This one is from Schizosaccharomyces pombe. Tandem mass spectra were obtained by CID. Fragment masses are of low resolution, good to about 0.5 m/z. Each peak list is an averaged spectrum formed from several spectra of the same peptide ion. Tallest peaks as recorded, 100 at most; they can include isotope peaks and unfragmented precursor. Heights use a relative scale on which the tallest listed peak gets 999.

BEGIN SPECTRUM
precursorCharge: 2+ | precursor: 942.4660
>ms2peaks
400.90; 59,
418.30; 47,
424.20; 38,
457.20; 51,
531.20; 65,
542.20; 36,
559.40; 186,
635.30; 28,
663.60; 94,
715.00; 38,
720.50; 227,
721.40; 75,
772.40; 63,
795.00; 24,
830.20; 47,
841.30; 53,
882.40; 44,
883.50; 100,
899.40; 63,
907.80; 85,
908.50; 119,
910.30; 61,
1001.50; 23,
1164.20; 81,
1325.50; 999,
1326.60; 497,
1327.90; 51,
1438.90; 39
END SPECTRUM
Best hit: SDGWIPVM[Oxidation]VYPFIDTK, very likely
Mods: oxidation on M8
Elemental formula: C89H130N18O25S
Calculated mass: 1882.9175 Da
Explained intensity: 71%
Backbone bonds with an ion: 4 of 15
Protein's organism: Schizosaccharomyces pombe
Order not shown by the fragments: S1-W4, P6-V9, P11-K16
Peak annotations: 720.50 (y6), 883.50 (y7), 1325.50 (y11), 663.60 (y11 2+), 1438.90 (y12), 559.40 (b5), 1001.50 (b9), 418.30 (a4), 531.20 (a5), 721.40 (y6 M+1), 1326.60 (y11 M+1)